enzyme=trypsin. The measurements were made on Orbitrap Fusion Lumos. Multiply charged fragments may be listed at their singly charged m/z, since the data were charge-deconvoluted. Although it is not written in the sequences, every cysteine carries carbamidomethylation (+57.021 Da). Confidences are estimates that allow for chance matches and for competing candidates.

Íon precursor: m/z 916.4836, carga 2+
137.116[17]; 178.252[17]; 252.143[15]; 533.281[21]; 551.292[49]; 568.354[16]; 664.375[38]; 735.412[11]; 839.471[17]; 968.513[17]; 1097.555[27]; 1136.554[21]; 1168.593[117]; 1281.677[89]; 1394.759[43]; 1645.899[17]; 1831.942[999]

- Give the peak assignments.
  568.354 [y5], 839.471 [y8 +GVD], 968.513 [y9 +E], 1097.555 [y10 +E], 1168.593 [y11 +A], 1281.677 [y12 +I], 1394.759 [y13 +L], 1645.899 [y15 +DK[+8.0142]], 551.292 [b5], 664.375 [b6 +I], 735.412 [b7 +A], 137.116 [y1-H2O], 533.281 [b5-H2O]

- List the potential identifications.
  ADDK[+8.0142]LIAEEGVDSLNVK[+8.0142] (secure)

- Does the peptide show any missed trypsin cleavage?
  None.

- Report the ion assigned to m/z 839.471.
  m/z 839.471 corresponds to y8, i.e. the last 8 residues (GVDSLNVK), charge 1+.

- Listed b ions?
  b5, b6 and b7.

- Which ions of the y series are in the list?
  y5, y8, y9, y10, y11, y12, y13 and y15.